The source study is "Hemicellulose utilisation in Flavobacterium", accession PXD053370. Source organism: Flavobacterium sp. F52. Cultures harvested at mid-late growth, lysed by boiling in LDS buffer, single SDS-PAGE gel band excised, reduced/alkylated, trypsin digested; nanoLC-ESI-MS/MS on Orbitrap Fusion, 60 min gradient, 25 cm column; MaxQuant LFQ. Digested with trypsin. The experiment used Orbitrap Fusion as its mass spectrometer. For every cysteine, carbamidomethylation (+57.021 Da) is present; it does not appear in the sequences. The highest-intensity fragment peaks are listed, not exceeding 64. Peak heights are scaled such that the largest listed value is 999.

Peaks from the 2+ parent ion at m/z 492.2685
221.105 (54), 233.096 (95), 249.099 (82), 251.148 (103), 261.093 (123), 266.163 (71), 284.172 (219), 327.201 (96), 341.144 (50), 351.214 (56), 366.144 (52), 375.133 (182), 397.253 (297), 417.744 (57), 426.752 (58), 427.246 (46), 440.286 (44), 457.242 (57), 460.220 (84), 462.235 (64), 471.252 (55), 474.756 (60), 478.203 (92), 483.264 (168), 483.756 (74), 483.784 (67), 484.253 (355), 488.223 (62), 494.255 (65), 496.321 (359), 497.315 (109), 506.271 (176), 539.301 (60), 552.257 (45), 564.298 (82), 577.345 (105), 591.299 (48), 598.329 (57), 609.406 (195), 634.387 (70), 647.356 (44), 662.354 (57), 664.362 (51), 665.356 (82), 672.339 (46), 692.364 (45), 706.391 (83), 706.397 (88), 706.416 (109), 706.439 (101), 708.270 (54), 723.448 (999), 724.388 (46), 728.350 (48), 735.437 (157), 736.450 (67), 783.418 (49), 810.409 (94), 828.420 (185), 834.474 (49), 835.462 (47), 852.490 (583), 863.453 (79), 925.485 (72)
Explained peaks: 284.172 (y2), 397.253 (y3), 496.321 (y4), 609.406 (y5), 723.448 (y6), 852.490 (y7), 426.752 (y7++), 261.093 (b2), 375.133 (b3), 488.223 (b4), 266.163 (y2-H2O), 706.416 (y6-NH3), 834.474 (y7-H2O), 835.462 (y7-NH3), 417.744 (y7-H2O++), 233.096 (a2), 460.220 (a4), 483.264 (parent-H2O++), 483.756 (parent-NH3++), 251.148 (internal-LH), 327.201 (internal-NIV), 440.286 (internal-NIVL)
Proposed peptide: MENIVLHK (0.99)
Formula: C43H74N12O12S | Calculated monoisotopic mass: 982.5270 Da | Matched intensity: 55% | Observed mass: 982.522 Da | Stretches of unproven order: H7-K8